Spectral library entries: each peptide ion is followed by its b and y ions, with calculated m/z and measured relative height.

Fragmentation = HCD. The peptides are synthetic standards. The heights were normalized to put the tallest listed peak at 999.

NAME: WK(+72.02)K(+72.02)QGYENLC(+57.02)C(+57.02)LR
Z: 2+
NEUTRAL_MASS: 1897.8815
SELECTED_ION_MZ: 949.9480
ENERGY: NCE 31
# M/Z|norm. int.|label
175.1190|999|y(1)
288.2030|26|y(2)
387.2027|648|b(2)
587.3188|474|b(3)
715.3774|20|b(4)
772.3988|17|b(5)
835.3913|110|y(6)
1312.5773|7|y(10)

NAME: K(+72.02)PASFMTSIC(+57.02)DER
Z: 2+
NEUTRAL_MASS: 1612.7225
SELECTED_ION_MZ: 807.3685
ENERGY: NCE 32
# M/Z|norm. int.|label
175.1190|366|y(1)
298.1761|561|b(2)
304.1616|918|y(2)
369.2133|999|b(3)
419.1885|58|y(3)
440.6951|4|y(7)^2+
456.2453|220|b(4)
518.2626|4|b(9)^2+
603.3137|112|b(5)
692.3032|65|y(5)
734.3542|49|b(6)
779.3352|22|y(6)
835.4019|43|b(7)
880.3829|3|y(7)
922.4339|11|b(8)
1035.5179|31|b(9)

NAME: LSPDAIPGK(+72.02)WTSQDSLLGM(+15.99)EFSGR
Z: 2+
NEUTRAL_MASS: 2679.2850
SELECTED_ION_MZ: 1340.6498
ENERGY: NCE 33
# M/Z|norm. int.|label
175.1190|195|y(1)
201.1234|99|b(2)
232.1404|132|y(2)
319.1725|162|y(3)
413.2031|94|b(4)
466.2408|490|y(4)
484.2402|999|b(5)
595.2834|205|y(5)
597.3243|263|b(6)
678.3167|79|y(12)^2+
742.3188|51|y(6)
799.3403|421|y(7)
912.4244|230|y(8)
1025.5084|78|y(9)
1042.4913|468|y(18)^2+
1043.5117|38|b(19)^2+
1112.5405|424|y(10)
1227.5674|188|y(11)
1355.6260|130|y(12)
1442.6581|283|y(13)
1543.7057|335|y(14)
1729.7850|185|y(15)

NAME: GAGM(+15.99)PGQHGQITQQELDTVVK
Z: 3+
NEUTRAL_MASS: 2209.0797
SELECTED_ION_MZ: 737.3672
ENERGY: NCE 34
# M/Z|norm. int.|label
129.0659|229|b(2)
147.1128|235|y(1)
173.1284|133|y(3)^2+
186.0873|999|b(3)
246.1812|309|y(2)
345.2496|75|y(3)
446.2973|237|y(4)
561.3243|147|y(5)
798.4230|77|y(14)^2+
803.4509|239|y(7)
931.5095|108|y(8)
933.4260|100|b(18)^2+
937.3945|71|b(10)
939.4894|230|y(17)^2+
1160.6157|139|y(10)
1458.7799|56|y(13)

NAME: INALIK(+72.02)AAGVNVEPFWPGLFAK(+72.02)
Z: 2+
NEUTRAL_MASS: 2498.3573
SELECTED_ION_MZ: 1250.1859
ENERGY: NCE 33
# M/Z|norm. int.|label
228.1343|329|b(2)
299.1714|999|b(3)
412.2554|498|b(4)
525.3395|110|b(5)
725.4556|86|b(6)
796.4927|98|b(7)
867.5298|53|b(8)
924.5513|56|b(9)
1632.8420|94|y(14)
1703.8792|79|y(15)

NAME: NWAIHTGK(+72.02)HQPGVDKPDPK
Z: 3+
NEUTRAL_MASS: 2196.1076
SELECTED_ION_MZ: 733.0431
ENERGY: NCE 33
# M/Z|norm. int.|label
147.1128|174|y(1)
244.1656|999|y(2)
301.1295|332|b(2)
372.1666|394|b(3)
456.2453|168|y(4)
559.2805|61|b(9)^2+
584.3402|138|y(5)
623.3098|154|b(10)^2+
723.3573|73|b(6)
856.9394|123|y(15)^2+
913.4814|78|y(16)^2+
948.9999|186|y(17)^2+
952.5098|591|y(9)
977.4819|261|b(17)^2+
980.4948|125|b(8)
1117.5537|107|b(9)
1217.6273|79|y(11)
1245.6123|139|b(10)

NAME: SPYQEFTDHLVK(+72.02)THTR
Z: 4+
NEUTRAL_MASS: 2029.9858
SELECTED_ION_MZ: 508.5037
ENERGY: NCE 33
# M/Z|norm. int.|label
175.1190|155|y(1)
185.0921|351|b(2)
207.1164|89|y(3)^2+
257.6403|45|y(4)^2+
276.1666|182|y(2)
348.1554|52|b(3)
355.2051|261|y(8)^3+
357.6983|149|y(5)^2+
393.5474|43|y(9)^3+
407.2325|219|y(6)^2+
413.2256|314|y(3)
427.2299|88|y(10)^3+
463.7745|192|y(7)^2+
476.2140|45|b(4)
476.2528|125|y(11)^3+
514.2732|536|y(4)
519.2670|25|y(12)^3+
532.3040|410|y(8)^2+
553.2329|19|b(9)^2+
561.9531|43|y(13)^3+
589.8174|223|y(9)^2+
605.2566|64|b(5)
616.3076|93|y(14)^3+
640.3413|395|y(10)^2+
648.6585|21|y(15)^3+
713.8755|417|y(11)^2+
714.3893|999|y(5)
752.3250|20|b(6)
778.3968|655|y(12)^2+
813.4577|654|y(6)
842.4261|182|y(13)^2+
853.3727|23|b(7)
923.9578|44|y(14)^2+
926.5418|410|y(7)
968.3996|39|b(8)
1063.6007|89|y(8)
1178.6277|52|y(9)
1279.6753|29|y(10)

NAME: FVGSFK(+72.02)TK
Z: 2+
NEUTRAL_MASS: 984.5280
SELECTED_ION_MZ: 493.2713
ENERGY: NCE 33
# M/Z|norm. int.|label
147.1128|85|y(1)
247.1441|120|b(2)
248.1605|64|y(2)
304.1656|34|b(3)
448.2766|117|y(3)
595.3450|74|y(4)
682.3770|65|y(5)
739.3985|999|y(6)
838.4669|116|y(7)